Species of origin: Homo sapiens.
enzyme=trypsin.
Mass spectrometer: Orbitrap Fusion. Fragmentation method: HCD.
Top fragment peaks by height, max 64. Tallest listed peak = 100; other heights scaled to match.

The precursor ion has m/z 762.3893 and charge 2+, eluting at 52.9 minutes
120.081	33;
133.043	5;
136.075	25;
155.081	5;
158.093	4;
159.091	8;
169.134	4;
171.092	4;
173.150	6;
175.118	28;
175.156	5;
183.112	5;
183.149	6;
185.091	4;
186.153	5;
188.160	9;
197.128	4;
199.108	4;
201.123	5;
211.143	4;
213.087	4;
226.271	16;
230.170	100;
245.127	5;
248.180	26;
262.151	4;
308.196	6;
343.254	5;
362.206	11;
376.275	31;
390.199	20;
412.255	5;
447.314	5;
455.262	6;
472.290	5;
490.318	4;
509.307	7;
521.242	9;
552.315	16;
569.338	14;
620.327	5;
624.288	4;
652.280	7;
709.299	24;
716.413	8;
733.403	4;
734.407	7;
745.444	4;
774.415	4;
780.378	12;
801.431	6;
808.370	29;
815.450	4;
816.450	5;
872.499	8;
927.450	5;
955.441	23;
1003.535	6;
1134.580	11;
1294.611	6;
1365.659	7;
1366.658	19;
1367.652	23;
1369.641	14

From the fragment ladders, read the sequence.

The neutral mass is 1522.764 Da for the 2+ precursor at m/z 762.3893.

The y series is read from the C-terminus and starts from water plus a proton (19.018):
y1 175.118: +156.100 = R
y2 262.151: +87.033 = S
y4 472.290: +210.139 = a gap that may be L/I + P (this step gives no order)
y5 569.338: +97.048 = P
y6 716.413: +147.075 = F
y 872.499: +156.086 = a gap that may be R, or G + V (this step gives no order)
y 1003.535: +131.036 = M
y 1134.580: +131.045 = M
Intact peptide (MH+) less the final y ion: 389.19 = C(+57.02) with the terminal +229.16

b ladder (N-terminus first), start = proton (1.007):
b1 390.199: +389.192 = C(+57.02) with the terminal +229.16
b2 521.242: +131.043 = M
b3 652.280: +131.038 = M
b4 709.299: +57.019 = G
b5 808.370: +99.071 = V
b6 955.441: +147.071 = F

Result: [+229.1629]-C[+57.0215]MMGVFP<210.139>SR, incomplete where a mass is shown.

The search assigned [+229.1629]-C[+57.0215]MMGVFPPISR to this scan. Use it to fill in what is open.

210.139 = PI (calculated 210.137)
Whole peptide: calculated 1522.766 Da, measured 1522.764.

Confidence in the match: high
Interpreted peaks: 120.081 = F immonium, 133.043 = C(cam) immonium, 158.093 = y1-NH3+, 175.118 = y1+, 230.170 = intact tag, 245.127 = y2-NH3+, 262.151 = y2+, 308.196 = int. PPI, 362.206 = a1+, 390.199 = b1+, 455.262 = y4-NH3+, 472.290 = y4+, 521.242 = b2+, 552.315 = y5-NH3+, 569.338 = y5+, 624.288 = a3+, 652.280 = b3+, 709.299 = b4+, 716.413 = y6+, 780.378 = a5+, 808.370 = b5+, 872.499 = y8+, 927.450 = a6+, 955.441 = b6+, 1003.535 = y9+, 1134.580 = y10+